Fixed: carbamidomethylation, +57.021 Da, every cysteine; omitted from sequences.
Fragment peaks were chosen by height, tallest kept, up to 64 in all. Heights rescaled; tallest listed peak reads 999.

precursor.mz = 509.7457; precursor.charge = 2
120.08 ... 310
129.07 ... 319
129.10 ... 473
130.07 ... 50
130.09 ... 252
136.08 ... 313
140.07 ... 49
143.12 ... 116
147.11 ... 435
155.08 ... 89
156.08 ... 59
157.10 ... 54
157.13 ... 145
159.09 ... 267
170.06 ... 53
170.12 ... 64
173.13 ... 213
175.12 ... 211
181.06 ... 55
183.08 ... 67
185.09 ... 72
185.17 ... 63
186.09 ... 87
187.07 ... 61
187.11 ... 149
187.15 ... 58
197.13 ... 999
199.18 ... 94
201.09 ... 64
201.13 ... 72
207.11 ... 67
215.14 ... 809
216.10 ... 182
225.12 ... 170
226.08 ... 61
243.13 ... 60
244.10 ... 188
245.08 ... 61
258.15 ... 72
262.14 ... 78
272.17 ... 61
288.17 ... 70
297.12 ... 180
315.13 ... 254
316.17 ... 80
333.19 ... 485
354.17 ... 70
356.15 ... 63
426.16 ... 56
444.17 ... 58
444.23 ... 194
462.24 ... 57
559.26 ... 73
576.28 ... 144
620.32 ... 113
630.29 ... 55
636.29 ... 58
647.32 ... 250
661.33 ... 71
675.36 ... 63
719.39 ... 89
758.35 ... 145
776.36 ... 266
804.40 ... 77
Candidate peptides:
- EIEANEWK [99%]
Monoisotopic mass: 1017.4767 Da
Error: +0.1 ppm
Intensity explained: 47%
Bonds covered: 6 of 7
From protein: Transforming acidic coiled-coil-containing protein 1 (TACC1, O75410)
Taxon: Homo sapiens
Order taken from the database: E1-I2
Peak annotations:
129.10	y1-18
130.09	y1-17
147.11	y1
159.09	imm W
215.14	a2
225.12	b2-18
243.13	b2
297.12	internal EAN-18
315.13	internal EAN
316.17	y2-17
333.19	y2
354.17	b3-18
444.17	internal EANE
444.23	y3-18
462.24	y3
559.26	y4-17
576.28	y4
630.29	y5-17
647.32	y5
758.35	y6-18
776.36	y6

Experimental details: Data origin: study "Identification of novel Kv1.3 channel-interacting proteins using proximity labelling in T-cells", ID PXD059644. The biological source of the sample is Homo sapiens. Conditions of this sample: strain: Jurkat clone E6-1; material: cells; medium: RPMI-1640 with 10% FBS. Proteolysis was carried out with trypsin. MS instrument: Q Exactive. Processing: isotope clusters collapsed and converted to charge 1; other peaks left as measured.